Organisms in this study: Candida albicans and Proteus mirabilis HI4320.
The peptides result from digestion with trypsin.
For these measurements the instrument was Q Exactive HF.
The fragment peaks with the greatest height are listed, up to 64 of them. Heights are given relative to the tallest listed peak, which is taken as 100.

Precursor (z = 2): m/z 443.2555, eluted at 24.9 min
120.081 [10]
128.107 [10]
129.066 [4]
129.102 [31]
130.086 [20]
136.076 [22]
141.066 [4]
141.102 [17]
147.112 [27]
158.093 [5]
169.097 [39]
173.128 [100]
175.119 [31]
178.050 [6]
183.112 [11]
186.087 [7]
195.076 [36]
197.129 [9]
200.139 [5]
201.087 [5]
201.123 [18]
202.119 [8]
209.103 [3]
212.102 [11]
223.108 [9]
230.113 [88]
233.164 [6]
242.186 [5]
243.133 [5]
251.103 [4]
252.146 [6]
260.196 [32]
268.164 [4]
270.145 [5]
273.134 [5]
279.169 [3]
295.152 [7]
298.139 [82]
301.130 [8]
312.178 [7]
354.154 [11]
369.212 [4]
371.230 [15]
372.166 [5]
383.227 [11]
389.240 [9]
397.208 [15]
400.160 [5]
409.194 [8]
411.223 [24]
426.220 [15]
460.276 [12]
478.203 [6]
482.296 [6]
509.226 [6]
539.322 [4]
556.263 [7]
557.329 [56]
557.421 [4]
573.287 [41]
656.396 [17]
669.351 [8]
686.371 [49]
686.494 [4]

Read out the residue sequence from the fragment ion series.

The neutral mass calculated from the precursor m/z 443.2555 and charge 2+ is 884.496 Da.

y series, C-terminal end first, starting from the mass of water plus a proton (19.018):
y1 147.112: +128.094 = K
y2 260.196: +113.084 = L/I
y3 389.240: +129.044 = E
y4 460.276: +71.036 = A
y5 557.329: +97.053 = P
y6 656.396: +99.067 = V
Subtracting the last y ion from MH+: 229.11 = a gap that fits Q + T (order open)

Reading, N- to C-terminus: (229.11 Da)VPAELK (unresolved stretches are given as masses). L is written for L/I.

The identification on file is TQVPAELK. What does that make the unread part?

TQ weighs 229.106, for the gap of 229.11.
Whole peptide: calculated 884.497 Da, measured 884.496.

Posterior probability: 0.99
Ion assignments:
* 230.113 = b2
* 298.139 = int. PAE
* 557.329 = y5
* 260.196 = y2
* 129.102 = y1-H2O
* 147.112 = y1
* 411.223 = int. PAEL
* 130.086 = y1-NH3
* 656.396 = y6
* 371.230 = y3-H2O
* 397.208 = int. VPAE
* 460.276 = y4
* 212.102 = b2-H2O
* 389.240 = y3
* 202.119 = a2
* 242.186 = y2-H2O
* 539.322 = y5-H2O
* 268.164 = int. VPA
* 279.169 = y5^2